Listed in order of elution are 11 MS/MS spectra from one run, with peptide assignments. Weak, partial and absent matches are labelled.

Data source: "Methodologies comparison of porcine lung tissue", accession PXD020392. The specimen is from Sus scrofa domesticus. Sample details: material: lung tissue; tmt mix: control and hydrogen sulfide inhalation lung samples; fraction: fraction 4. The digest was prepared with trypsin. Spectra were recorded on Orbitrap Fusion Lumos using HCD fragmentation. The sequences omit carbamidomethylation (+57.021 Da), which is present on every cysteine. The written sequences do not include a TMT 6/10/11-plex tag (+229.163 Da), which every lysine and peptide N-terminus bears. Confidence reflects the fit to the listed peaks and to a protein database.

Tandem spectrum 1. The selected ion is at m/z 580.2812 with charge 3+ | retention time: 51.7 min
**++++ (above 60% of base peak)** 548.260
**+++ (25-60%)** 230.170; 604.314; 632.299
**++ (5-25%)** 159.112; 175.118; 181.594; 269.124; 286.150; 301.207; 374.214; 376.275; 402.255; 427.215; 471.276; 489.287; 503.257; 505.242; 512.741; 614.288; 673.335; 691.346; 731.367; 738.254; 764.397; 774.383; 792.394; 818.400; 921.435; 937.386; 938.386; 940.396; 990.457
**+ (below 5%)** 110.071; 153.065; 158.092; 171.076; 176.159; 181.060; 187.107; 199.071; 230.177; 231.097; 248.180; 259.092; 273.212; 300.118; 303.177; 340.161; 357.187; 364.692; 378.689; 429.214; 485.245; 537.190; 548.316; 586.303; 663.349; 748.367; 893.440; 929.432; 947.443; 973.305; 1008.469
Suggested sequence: ATSDSTESVEEAQR
Match confidence: near certain, 99%
Precursor error: -0.1 ppm | Backbone bonds with an ion: 13 of 13 | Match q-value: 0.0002 | Measured neutral mass: 1737.822 Da
Explained peaks:
| m/z | ion |
|---|---|
| 175.118 | y1 |
| 303.177 | y2 |
| 374.214 | y3 |
| 503.257 | y4 |
| 632.299 | y5 |
| 731.367 | y6 |
| 818.400 | y7 |
| 947.443 | y8 |
| 301.207 | b1 |
| 402.255 | b2 |
| 489.287 | b3 |
| 604.314 | b4 |
| 691.346 | b5 |
| 792.394 | b6 |
| 921.435 | b7 |
| 1008.469 | b8 |
| 158.092 | y1-NH3 |
| 286.150 | y2-NH3 |
| 357.187 | y3-NH3 |
| 485.245 | y4-H2O |
| 614.288 | y5-H2O |
| 929.432 | y8-H2O |
| 471.276 | b3-H2O |
| 586.303 | b4-H2O |
| 673.335 | b5-H2O |
| 774.383 | b6-H2O |
| 990.457 | b8-H2O |
| 273.212 | a1 |
| 663.349 | a5 |
| 764.397 | a6 |
| 893.440 | a7 |
| 159.112 | int. SV-CO |
| 187.107 | int. SV |
| 231.097 | int. TE |
| 259.092 | int. EE |
| 230.170 | cleaved tag |

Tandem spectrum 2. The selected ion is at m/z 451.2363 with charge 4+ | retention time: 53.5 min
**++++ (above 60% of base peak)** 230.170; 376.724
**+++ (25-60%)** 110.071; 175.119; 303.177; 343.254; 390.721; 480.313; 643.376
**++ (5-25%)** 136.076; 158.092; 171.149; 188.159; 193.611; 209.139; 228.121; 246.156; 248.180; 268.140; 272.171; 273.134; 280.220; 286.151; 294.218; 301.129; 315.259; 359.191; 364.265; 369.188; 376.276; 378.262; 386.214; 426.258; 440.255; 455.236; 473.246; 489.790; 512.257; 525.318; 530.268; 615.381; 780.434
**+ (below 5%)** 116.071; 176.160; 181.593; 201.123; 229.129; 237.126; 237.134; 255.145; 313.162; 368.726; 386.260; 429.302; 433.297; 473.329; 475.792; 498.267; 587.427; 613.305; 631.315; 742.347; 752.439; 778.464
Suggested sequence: IHYHVVETGSM[+15.9949]GAR
Match confidence: near certain, 99%
Precursor error: +0.9 ppm | Backbone bonds with an ion: 9 of 13 | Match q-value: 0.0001 | Measured neutral mass: 1800.916 Da
Explained peaks:
| m/z | ion |
|---|---|
| 175.119 | y1 |
| 246.156 | y2 |
| 303.177 | y3 |
| 343.254 | b1 |
| 480.313 | b2 |
| 643.376 | b3 |
| 780.434 | b4 |
| 390.721 | b4^2+ |
| 440.255 | b5^2+ |
| 489.790 | b6^2+ |
| 158.092 | y1-NH3 |
| 229.129 | y2-NH3 |
| 286.151 | y3-NH3 |
| 386.214 | y4-CH4SO |
| 473.246 | y5-CH4SO |
| 530.268 | y6-CH4SO |
| 631.315 | y7-CH4SO |
| 315.259 | a1 |
| 615.381 | a3 |
| 752.439 | a4 |
| 209.139 | int. HV-CO |
| 237.134 | int. HV |
| 273.134 | int. HY-CO |
| 301.129 | int. HY |
| 110.071 | imm(H) |
| 136.076 | imm(Y) |
| 230.170 | cleaved tag |

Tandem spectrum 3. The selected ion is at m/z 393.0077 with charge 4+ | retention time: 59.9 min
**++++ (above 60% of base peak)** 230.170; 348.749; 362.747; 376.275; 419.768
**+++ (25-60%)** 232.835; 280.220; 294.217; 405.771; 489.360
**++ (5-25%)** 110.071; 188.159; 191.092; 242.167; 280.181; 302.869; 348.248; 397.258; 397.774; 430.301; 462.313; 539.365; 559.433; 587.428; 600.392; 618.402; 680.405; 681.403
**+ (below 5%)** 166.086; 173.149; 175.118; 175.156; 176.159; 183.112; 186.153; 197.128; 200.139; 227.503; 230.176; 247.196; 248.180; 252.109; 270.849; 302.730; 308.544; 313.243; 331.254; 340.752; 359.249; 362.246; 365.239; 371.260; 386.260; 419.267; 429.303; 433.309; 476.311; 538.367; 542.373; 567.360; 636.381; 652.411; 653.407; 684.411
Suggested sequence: KHNIELK
Match confidence: very likely, 90%
Precursor error: -0.1 ppm | Backbone bonds with an ion: 6 of 6 | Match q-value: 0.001 | Measured neutral mass: 1568.002 Da
Explained peaks:
| m/z | ion |
|---|---|
| 376.275 | y1 |
| 489.360 | y2 |
| 618.402 | y3 |
| 587.428 | b1 |
| 294.217 | b1^2+ |
| 362.747 | b2^2+ |
| 242.167 | b2^3+ |
| 419.768 | b3^2+ |
| 280.181 | b3^3+ |
| 476.311 | b4^2+ |
| 359.249 | y1-NH3 |
| 600.392 | y3-H2O |
| 559.433 | a1 |
| 252.109 | int. HN |
| 110.071 | imm(H) |
| 230.170 | cleaved tag |

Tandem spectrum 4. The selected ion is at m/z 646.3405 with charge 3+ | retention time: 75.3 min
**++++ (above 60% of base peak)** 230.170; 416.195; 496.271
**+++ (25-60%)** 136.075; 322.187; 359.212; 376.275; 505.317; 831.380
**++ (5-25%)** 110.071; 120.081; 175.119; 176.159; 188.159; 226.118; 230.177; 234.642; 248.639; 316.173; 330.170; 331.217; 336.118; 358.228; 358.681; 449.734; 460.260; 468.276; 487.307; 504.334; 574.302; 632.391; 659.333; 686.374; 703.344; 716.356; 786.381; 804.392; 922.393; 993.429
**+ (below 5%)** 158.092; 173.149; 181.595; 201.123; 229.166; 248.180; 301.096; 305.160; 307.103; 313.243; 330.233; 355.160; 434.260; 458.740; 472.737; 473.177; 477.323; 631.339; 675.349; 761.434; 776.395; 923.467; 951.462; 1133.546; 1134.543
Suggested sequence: QSEETFPQEQQK
Match confidence: near certain, 98%
Precursor error: +2.7 ppm | Backbone bonds with an ion: 9 of 11 | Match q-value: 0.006 | Measured neutral mass: 1936.000 Da
Explained peaks:
| m/z | ion |
|---|---|
| 376.275 | y1 |
| 504.334 | y2 |
| 632.391 | y3 |
| 761.434 | y4 |
| 358.228 | b1 |
| 574.302 | b3 |
| 703.344 | b4 |
| 804.392 | b5 |
| 951.462 | b6 |
| 487.307 | y2-NH3 |
| 786.381 | b5-H2O |
| 330.233 | a1 |
| 675.349 | a4 |
| 776.395 | a5 |
| 923.467 | a6 |
| 120.081 | imm(F) |
| 230.170 | cleaved tag |

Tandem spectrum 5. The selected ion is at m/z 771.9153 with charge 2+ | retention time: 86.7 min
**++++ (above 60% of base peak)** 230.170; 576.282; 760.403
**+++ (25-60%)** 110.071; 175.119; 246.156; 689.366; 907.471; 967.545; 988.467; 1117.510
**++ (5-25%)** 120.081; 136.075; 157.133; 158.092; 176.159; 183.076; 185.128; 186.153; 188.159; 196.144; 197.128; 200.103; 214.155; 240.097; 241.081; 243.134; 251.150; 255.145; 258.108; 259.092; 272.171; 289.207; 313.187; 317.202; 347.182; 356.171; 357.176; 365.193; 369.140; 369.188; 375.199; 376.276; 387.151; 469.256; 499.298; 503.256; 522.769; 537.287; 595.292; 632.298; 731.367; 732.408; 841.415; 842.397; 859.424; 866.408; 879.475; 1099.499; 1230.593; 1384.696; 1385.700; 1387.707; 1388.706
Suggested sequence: SGSDIAFHLNPR
Match confidence: near certain, 99%
Precursor error: +0.5 ppm | Backbone bonds with an ion: 8 of 11 | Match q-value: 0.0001 | Measured neutral mass: 1541.816 Da
Explained peaks:
| m/z | ion |
|---|---|
| 175.119 | y1 |
| 272.171 | y2 |
| 499.298 | y4 |
| 967.545 | y8 |
| 317.202 | b1 |
| 576.282 | b4 |
| 689.366 | b5 |
| 760.403 | b6 |
| 907.471 | b7 |
| 522.769 | b8^2+ |
| 158.092 | y1-NH3 |
| 255.145 | y2-NH3 |
| 369.188 | y3-NH3 |
| 289.207 | a1 |
| 732.408 | a6 |
| 879.475 | a7 |
| 356.171 | int. AFH |
| 365.193 | int. HLN |
| 469.256 | int. IAFH |
| 110.071 | imm(H) |
| 120.081 | imm(F) |
| 230.170 | cleaved tag |

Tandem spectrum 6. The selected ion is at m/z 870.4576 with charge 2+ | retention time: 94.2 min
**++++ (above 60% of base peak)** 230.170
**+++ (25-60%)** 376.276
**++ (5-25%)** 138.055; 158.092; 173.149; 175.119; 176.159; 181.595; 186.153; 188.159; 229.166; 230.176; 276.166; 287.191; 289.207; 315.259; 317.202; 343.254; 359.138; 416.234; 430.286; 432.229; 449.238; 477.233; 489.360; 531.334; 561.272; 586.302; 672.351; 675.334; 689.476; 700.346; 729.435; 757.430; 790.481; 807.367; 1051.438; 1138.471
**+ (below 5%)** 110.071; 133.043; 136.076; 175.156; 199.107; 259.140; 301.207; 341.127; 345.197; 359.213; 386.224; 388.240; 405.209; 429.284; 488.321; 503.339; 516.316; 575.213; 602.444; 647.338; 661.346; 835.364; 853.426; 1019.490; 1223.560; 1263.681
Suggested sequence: SCPTCTDSLLK
Match confidence: near certain, 99%
Precursor error: +0.4 ppm | Backbone bonds with an ion: 8 of 10 | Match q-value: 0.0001 | Measured neutral mass: 1738.901 Da
Explained peaks:
| m/z | ion |
|---|---|
| 376.276 | y1 |
| 489.360 | y2 |
| 602.444 | y3 |
| 689.476 | y4 |
| 1263.681 | y9 |
| 317.202 | b1 |
| 477.233 | b2 |
| 675.334 | b4 |
| 835.364 | b5 |
| 1051.438 | b7 |
| 1138.471 | b8 |
| 289.207 | a1 |
| 449.238 | a2 |
| 647.338 | a4 |
| 807.367 | a5 |
| 341.127 | int. CPT-H2O |
| 359.138 | int. CPT |
| 575.213 | int. PTCTD |
| 133.043 | imm(C(cam)) |
| 230.170 | cleaved tag |

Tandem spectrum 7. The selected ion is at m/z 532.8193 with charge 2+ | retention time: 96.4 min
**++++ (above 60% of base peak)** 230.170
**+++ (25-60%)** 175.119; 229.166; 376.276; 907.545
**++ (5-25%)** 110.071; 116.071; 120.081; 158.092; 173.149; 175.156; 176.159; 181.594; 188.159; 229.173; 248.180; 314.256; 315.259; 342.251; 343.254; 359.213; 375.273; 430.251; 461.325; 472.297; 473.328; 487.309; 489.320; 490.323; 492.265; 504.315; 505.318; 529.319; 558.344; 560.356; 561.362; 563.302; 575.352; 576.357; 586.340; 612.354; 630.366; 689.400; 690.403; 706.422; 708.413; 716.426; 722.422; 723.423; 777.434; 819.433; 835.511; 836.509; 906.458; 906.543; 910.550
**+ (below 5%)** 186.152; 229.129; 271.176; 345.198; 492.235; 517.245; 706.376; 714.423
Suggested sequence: EAVTFLR
Match confidence: likely, 80%
Measured neutral mass: 1063.624 Da
Explained peaks:
| m/z | ion |
|---|---|
| 175.119 | y1 |
| 706.422 | y6 |
| 359.213 | b1 |
| 430.251 | b2 |
| 529.319 | b3 |
| 630.366 | b4 |
| 777.434 | b5 |
| 158.092 | y1-NH3 |
| 271.176 | y2-NH3 |
| 689.400 | y6-NH3 |
| 612.354 | b4-H2O |
| 120.081 | imm(F) |
| 230.170 | cleaved tag |

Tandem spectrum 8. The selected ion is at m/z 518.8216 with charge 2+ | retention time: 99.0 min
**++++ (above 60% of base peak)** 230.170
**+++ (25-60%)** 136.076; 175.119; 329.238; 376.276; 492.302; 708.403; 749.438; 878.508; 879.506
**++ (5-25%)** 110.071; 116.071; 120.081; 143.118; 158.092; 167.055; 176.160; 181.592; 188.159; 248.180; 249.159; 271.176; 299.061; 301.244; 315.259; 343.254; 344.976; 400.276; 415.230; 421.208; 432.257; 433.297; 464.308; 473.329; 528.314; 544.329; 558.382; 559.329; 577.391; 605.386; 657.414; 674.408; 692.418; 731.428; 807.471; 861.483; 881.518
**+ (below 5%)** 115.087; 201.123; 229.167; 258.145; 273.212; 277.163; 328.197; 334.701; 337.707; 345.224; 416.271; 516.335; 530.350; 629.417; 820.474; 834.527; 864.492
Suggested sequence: VYLSGLR
Match confidence: very likely, 85%
Precursor error: +0.7 ppm | Backbone bonds with an ion: 6 of 6 | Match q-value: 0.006 | Measured neutral mass: 1035.629 Da
Explained peaks:
| m/z | ion |
|---|---|
| 175.119 | y1 |
| 345.224 | y3 |
| 432.257 | y4 |
| 708.403 | y6 |
| 329.238 | b1 |
| 492.302 | b2 |
| 605.386 | b3 |
| 692.418 | b4 |
| 749.438 | b5 |
| 158.092 | y1-NH3 |
| 271.176 | y2-NH3 |
| 328.197 | y3-NH3 |
| 415.230 | y4-NH3 |
| 528.314 | y5-NH3 |
| 674.408 | b4-H2O |
| 731.428 | b5-H2O |
| 301.244 | a1 |
| 464.308 | a2 |
| 577.391 | a3 |
| 201.123 | int. LS |
| 258.145 | int. LSG |
| 421.208 | int. YLSG |
| 136.076 | imm(Y) |
| 230.170 | cleaved tag |

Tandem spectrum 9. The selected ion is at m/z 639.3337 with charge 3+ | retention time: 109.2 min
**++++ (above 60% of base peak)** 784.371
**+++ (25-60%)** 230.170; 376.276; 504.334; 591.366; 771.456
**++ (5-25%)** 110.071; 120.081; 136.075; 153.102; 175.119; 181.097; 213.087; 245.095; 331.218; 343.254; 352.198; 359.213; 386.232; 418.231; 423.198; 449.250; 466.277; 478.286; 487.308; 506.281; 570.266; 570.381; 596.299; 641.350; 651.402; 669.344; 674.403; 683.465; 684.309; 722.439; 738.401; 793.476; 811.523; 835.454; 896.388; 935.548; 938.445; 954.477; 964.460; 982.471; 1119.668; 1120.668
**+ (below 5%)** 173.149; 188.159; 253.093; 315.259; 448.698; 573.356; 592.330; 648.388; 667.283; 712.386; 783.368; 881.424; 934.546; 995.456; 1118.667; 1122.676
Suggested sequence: EFYDPTVPM[+15.9949]SQK
Match confidence: near certain, 99%
Precursor error: -0.5 ppm | Backbone bonds with an ion: 11 of 11 | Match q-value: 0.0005 | Measured neutral mass: 1914.979 Da
Explained peaks:
| m/z | ion |
|---|---|
| 376.276 | y1 |
| 504.334 | y2 |
| 591.366 | y3 |
| 738.401 | y4 |
| 835.454 | y5 |
| 418.231 | y5^2+ |
| 359.213 | b1 |
| 506.281 | b2 |
| 669.344 | b3 |
| 784.371 | b4 |
| 881.424 | b5 |
| 982.471 | b6 |
| 487.308 | y2-NH3 |
| 573.356 | y3-H2O |
| 674.403 | y4-CH4SO |
| 771.456 | y5-CH4SO |
| 386.232 | y5-CH4SO^2+ |
| 964.460 | b6-H2O |
| 331.218 | a1 |
| 478.286 | a2 |
| 641.350 | a3 |
| 954.477 | a6 |
| 213.087 | int. DP |
| 245.095 | int. PM[+15.9949] |
| 120.081 | imm(F) |
| 136.075 | imm(Y) |
| 230.170 | cleaved tag |
Likely interfering peptide: LLNIQPPPR (2+, m/z 638.90): y1 175.119, y4 466.277, b3 570.381, b4 683.465, b5 811.523, y8 934.546

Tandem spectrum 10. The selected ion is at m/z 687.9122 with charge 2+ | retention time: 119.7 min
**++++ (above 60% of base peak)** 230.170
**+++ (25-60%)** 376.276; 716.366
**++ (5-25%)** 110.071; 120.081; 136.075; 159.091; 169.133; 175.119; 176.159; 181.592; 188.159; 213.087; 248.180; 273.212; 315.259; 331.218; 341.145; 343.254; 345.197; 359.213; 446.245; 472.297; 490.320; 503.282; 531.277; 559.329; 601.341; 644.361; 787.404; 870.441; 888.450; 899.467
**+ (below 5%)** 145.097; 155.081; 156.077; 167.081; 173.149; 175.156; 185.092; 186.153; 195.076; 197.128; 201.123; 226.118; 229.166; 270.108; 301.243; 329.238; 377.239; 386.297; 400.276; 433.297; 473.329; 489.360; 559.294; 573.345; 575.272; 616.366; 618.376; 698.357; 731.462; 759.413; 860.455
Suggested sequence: DWILQNK
Match confidence: very likely, 85%
Precursor error: +1.9 ppm | Backbone bonds with an ion: 6 of 6 | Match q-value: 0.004 | Measured neutral mass: 1373.810 Da
Explained peaks:
| m/z | ion |
|---|---|
| 376.276 | y1 |
| 490.320 | y2 |
| 618.376 | y3 |
| 731.462 | y4 |
| 345.197 | b1 |
| 531.277 | b2 |
| 644.361 | b3 |
| 503.282 | a2 |
| 616.366 | a3 |
| 159.091 | imm(W) |
| 230.170 | cleaved tag |

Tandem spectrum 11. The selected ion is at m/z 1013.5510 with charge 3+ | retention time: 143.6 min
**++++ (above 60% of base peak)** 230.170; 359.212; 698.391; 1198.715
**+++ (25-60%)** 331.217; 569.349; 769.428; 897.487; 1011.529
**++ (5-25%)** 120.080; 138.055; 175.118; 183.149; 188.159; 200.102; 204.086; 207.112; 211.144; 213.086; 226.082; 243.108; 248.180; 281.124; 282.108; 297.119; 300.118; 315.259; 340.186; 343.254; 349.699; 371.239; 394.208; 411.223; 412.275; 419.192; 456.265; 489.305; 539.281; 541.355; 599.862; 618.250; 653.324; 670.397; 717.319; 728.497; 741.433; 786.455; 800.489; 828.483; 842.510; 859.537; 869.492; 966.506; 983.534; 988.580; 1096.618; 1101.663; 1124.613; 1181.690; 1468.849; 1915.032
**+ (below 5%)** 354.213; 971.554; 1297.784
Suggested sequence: EPLEAQNIPDSFGNVPLEMKPVR
Match confidence: near certain, 99%
Precursor error: -0.0 ppm | Backbone bonds with an ion: 17 of 22 | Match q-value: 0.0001 | Measured neutral mass: 3037.631 Da
Explained peaks:
| m/z | ion |
|---|---|
| 175.118 | y1 |
| 371.239 | y3 |
| 728.497 | y4 |
| 859.537 | y5 |
| 988.580 | y6 |
| 1101.663 | y7 |
| 1198.715 | y8 |
| 599.862 | y8^2+ |
| 1297.784 | y9 |
| 1468.849 | y11 |
| 1915.032 | y15 |
| 359.212 | b1 |
| 456.265 | b2 |
| 569.349 | b3 |
| 698.391 | b4 |
| 769.428 | b5 |
| 897.487 | b6 |
| 1011.529 | b7 |
| 1124.613 | b8 |
| 354.213 | y3-NH3 |
| 842.510 | y5-NH3 |
| 971.554 | y6-NH3 |
| 1181.690 | y8-NH3 |
| 331.217 | a1 |
| 541.355 | a3 |
| 670.397 | a4 |
| 741.433 | a5 |
| 869.492 | a6 |
| 983.534 | a7 |
| 1096.618 | a8 |
| 183.149 | int. PL-CO |
| 200.102 | int. AQ |
| 211.144 | int. PL |
| 213.086 | int. PD |
| 243.108 | int. QN |
| 282.108 | int. PDS-H2O |
| 300.118 | int. PDS |
| 340.186 | int. PLE |
| 411.223 | int. PLEA |
| 489.305 | int. MK |
| 539.281 | int. PLEAQ |
| 618.250 | int. PDSFGN |
| 653.324 | int. PLEAQN |
| 828.483 | int. PLEMK |
| 120.080 | imm(F) |
| 230.170 | cleaved tag |